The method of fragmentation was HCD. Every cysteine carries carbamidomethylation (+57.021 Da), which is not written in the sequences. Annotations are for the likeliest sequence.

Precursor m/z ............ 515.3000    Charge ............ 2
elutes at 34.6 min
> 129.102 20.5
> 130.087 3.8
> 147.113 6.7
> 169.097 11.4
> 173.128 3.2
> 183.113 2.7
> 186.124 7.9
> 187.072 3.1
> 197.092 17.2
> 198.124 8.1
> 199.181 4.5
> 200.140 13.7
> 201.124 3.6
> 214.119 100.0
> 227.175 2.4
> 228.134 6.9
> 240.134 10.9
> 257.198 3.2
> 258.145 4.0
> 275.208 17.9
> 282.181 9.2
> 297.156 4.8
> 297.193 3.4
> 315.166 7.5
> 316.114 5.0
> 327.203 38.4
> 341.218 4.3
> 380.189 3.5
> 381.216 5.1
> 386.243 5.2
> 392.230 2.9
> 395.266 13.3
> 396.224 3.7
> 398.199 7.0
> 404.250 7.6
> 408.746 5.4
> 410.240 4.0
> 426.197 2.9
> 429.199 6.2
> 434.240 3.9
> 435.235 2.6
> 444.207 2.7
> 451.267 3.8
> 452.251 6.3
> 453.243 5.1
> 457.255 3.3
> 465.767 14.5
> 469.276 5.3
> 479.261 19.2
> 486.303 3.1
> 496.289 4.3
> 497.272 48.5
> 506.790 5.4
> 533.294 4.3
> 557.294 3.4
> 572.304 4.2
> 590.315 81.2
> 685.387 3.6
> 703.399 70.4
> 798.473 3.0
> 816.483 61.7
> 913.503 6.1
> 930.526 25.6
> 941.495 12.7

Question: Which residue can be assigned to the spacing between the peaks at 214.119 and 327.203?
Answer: The residue mass of leucine or isoleucine (L/I) is 113.084, which matches the gap of 113.084.

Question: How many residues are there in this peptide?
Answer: Residue count: 9.

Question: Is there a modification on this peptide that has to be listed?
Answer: No, nothing to report.

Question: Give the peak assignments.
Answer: 214.119: b2; 590.315: y5; 703.399: y6; 816.483: y7; 327.203: b3; 930.526: y8; 129.102: y1-18; 275.208: y2; 197.092: b2-17; 465.767: y8^2; 200.140: NL-28 internal; 186.124: a2; 404.250: y3; 228.134: NL internal; 147.113: y1; 429.199: LGEE internal; 913.503: y8-17; 506.790: p-17^2; 408.746: y7^2; 386.243: y3-18; 316.114: GEE internal; 199.181: LL-28 internal; 341.218: NLL internal; 533.294: y4; 572.304: y5-18; 258.145: y4-18^2; 130.087: y1-17; 685.387: y6-18; 457.255: y8-17^2; 257.198: y2-18; 187.072: GE internal; 798.473: y7-18; 444.207: GEEK internal; 227.175: LL internal

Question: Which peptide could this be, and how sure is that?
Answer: VNLLGEEKK
Reliability: 99%
Competing matches: none in contention

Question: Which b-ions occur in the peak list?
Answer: b2 and b3.

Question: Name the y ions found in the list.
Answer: y1, y2, y3, y4, y5, y6, y7 and y8.

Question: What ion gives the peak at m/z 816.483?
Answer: m/z 816.483 represents y7, namely the last 7 residues (LLGEEKK), charge 1+.

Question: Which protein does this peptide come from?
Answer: Receptor expression-enhancing protein 5 (REEP5, Q00765), residues 179 to 187.